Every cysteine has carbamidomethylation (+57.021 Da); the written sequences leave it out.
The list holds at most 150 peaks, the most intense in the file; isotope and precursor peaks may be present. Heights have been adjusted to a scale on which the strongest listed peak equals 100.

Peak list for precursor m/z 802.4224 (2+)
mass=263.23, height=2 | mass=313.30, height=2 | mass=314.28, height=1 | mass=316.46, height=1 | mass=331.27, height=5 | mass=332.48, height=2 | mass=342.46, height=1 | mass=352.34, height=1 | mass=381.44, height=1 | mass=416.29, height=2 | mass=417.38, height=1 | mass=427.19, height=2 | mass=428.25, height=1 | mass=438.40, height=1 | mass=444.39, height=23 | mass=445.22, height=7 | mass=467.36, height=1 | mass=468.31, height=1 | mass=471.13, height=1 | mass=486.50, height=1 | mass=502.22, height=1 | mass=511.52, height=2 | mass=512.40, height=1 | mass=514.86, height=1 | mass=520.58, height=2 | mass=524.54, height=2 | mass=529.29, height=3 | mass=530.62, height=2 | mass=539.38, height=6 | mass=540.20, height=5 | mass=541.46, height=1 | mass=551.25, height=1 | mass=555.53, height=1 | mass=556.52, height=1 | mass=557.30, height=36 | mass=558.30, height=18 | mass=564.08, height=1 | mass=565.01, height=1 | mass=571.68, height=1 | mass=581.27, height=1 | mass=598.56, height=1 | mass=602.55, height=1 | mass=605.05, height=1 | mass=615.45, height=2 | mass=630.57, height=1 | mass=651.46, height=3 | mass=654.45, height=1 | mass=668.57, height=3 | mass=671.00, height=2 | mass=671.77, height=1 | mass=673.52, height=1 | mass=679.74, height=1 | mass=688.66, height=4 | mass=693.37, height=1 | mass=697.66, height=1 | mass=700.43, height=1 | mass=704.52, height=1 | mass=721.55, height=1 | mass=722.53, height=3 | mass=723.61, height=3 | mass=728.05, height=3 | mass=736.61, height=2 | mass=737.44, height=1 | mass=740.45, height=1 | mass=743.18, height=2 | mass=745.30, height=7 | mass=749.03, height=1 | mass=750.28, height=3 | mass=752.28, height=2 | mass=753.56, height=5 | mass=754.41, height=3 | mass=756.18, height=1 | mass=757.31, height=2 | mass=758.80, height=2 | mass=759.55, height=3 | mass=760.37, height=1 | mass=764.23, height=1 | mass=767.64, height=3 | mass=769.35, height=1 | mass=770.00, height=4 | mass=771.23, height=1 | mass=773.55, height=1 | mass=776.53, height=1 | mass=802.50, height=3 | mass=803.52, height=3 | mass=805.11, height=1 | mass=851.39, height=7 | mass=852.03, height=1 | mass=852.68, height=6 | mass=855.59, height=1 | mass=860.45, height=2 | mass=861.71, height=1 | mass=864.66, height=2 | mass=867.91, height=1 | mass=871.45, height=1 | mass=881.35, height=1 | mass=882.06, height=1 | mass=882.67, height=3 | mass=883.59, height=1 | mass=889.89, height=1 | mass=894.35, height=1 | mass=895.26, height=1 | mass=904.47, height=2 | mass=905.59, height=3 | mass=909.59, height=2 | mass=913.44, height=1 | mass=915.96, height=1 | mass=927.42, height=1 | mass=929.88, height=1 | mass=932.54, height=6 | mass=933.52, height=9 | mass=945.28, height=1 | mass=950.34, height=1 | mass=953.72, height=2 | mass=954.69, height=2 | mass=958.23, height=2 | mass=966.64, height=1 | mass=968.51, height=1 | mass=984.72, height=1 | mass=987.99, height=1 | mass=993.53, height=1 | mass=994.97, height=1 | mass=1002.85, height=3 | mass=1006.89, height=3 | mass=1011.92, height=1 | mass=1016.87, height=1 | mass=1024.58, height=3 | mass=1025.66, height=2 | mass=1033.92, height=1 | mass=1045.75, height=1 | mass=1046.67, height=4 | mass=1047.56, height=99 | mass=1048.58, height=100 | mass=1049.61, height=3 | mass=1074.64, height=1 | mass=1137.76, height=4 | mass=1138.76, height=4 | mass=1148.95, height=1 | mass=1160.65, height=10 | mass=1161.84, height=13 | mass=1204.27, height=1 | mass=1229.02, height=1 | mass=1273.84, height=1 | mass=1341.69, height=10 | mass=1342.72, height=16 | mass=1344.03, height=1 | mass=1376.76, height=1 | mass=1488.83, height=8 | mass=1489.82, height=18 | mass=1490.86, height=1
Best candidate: DSQIIPVEAALGFFP
Estimated probability: 0.98
Monoisotopic mass: 1602.8294 Da
Precursor mass error: +0.6 ppm
Share of listed intensity explained: 39%
Cleavages seen: 9 of 14
Source protein: Thiamine-repressible acid phosphatase pho4 (pho4, Q01682)
Species: Schizosaccharomyces pombe
Neutral mass: 1602.830 Da
Annotation:
263.23  y_2+
331.27  b_3+
444.39  b_4+
445.22  b_4+ isotope
529.29  a_5+
539.38  b_5-H2O+
557.30  b_5+
651.46  y_6+
722.53  y_7+
753.56  b_7+
851.39  y_8+
932.54  y_9-H2O+
933.52  y_9-NH3+
1024.58  b_10+
1025.66  b_10+ isotope
1047.56  y_10+
1137.76  b_11+
1160.65  y_11+
1341.69  b_13+

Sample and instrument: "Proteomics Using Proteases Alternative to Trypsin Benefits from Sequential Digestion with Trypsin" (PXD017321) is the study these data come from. Biological source: Schizosaccharomyces pombe OY26. Conditions of this sample: strain: oy26; material: whole cell lysate; extract: in-gel digest with AspN. Enzyme used for proteolysis: Asp-N. Which instrument and fragmentation? LTQ Orbitrap Elite and CID. Fragments were measured at unit resolution, so match them within 0.5 m/z.